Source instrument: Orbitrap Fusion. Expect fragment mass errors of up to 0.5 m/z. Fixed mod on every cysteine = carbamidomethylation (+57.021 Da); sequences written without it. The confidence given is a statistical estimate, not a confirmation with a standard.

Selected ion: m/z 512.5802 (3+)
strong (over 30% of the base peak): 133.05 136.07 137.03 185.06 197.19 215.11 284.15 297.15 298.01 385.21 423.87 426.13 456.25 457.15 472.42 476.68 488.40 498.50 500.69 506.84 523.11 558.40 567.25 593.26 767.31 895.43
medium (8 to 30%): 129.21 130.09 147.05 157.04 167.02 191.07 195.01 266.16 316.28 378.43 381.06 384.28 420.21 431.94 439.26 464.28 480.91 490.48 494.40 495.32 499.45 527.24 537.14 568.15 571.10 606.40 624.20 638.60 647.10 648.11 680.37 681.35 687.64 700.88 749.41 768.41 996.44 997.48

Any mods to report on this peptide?
Yes. Mods: a heavy SILAC label on R13.

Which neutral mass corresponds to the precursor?
1534.719 Da, found by subtracting 1.00728 from the m/z and multiplying the difference by 3.

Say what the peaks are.
mz,ion
456.25,y4+
215.11,a2+
593.26,y5+
767.31,y7+
385.21,y3+
506.84,prec-H2O+++
298.01,y2+
185.06,y1+
297.15,y5++
567.25,y10++
472.42,b8++
457.15,y4+ isotope
895.43,y8+
996.44,y9+
439.26,y8-H2O++ or y4-NH3+
384.28,y7++
997.48,y9+ isotope
431.94,y11+++
680.37,y6+
768.41,y7+ isotope
167.02,y1-H2O+

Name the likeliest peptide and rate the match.
ELCHTQSSHASLR(+10.01)
Estimated probability: 99%

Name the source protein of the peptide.
Ribosome-binding protein 1 (RRBP1, Q9P2E9), residues 890 to 902.